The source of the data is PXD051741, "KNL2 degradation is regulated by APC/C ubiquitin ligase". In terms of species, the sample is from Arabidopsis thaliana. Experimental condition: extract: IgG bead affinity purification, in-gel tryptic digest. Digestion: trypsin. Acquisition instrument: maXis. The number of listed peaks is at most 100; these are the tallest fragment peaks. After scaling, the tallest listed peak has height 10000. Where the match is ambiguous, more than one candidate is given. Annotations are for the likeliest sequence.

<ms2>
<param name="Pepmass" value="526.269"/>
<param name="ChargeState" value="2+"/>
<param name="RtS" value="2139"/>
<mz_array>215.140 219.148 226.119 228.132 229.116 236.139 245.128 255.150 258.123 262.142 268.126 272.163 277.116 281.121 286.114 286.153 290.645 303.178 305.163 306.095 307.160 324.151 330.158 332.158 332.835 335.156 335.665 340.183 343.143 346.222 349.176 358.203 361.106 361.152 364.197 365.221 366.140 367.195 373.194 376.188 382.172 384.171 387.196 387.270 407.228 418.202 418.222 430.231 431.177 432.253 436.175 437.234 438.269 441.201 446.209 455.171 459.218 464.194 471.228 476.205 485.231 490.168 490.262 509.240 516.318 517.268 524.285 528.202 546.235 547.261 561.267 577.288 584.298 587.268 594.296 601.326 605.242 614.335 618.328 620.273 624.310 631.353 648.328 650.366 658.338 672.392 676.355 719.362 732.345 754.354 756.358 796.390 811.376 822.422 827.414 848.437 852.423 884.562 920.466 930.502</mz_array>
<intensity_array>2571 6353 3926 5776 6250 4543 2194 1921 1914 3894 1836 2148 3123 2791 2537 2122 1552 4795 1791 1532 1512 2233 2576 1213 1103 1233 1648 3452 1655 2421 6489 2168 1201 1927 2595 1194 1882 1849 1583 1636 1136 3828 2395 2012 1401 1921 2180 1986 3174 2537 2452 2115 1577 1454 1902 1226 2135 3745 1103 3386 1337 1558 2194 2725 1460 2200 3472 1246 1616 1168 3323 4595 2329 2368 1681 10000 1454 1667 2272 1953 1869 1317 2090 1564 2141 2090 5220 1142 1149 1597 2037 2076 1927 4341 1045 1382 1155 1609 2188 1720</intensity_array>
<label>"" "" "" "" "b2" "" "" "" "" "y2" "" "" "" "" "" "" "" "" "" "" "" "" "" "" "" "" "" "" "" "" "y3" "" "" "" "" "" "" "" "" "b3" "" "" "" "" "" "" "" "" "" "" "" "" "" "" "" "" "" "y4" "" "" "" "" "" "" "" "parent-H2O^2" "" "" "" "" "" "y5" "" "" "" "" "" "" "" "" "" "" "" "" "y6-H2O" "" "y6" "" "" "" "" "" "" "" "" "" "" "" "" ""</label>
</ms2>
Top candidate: VEFVLDSDK, 0.99
Molecular formula: C47H74N10O17
Calculated mass: 1050.5233 Da
Intensity explained: 15%
Backbone bonds with an ion: 6 of 8
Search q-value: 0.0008
Measured neutral mass: 1050.523 Da
Order not fixed by the main ion series: V1-E2, D8-K9